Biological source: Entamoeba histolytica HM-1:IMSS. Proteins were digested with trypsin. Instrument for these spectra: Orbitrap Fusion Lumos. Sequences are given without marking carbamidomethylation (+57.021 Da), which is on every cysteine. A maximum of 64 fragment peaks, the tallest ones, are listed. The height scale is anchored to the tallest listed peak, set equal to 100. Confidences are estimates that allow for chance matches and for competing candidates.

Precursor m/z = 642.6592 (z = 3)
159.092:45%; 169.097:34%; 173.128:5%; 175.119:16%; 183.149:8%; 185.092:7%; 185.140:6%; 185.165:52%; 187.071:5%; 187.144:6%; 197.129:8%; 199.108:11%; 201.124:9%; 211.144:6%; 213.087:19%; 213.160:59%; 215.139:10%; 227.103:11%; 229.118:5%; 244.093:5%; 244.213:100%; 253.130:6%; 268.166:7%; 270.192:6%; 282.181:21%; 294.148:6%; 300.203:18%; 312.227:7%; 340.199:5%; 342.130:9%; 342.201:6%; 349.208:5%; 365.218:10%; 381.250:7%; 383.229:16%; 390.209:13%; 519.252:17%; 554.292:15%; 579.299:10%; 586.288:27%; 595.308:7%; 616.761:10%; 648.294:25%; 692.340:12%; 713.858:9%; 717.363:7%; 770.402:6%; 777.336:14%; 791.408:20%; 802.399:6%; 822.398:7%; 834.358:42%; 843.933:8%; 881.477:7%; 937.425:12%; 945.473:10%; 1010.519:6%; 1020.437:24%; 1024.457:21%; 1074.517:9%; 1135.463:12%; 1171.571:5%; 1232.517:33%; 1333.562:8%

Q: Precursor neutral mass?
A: It comes to 1924.956 Da, via (m/z − 1.00728) × 3.

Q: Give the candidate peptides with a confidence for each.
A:
1. VIVPAITPDWGEEESQR (secure)

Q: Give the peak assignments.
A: b2 at 213.160, a2 at 185.165, immonium W at 159.092, y7 at 834.358, y10 at 1232.517, y5 at 648.294, y8 at 1020.437, int PAI at 282.181, y4 at 519.252, int PAIT at 383.229, y1 at 175.119, y6 at 777.336, y3 at 390.209, y9 at 1135.463, y10 2+ at 616.761, y11 at 1333.562, int IVPA at 381.250, int PAITPD at 595.308, int VPA at 268.166, b3 at 312.227
Probable co-eluting peptide: IPEDLYFLM[+15.9949]K (2+), giving b2 at 211.144, y2 at 294.148, y5 at 717.363, y7 at 945.473, y8 at 1074.517, y9 at 1171.571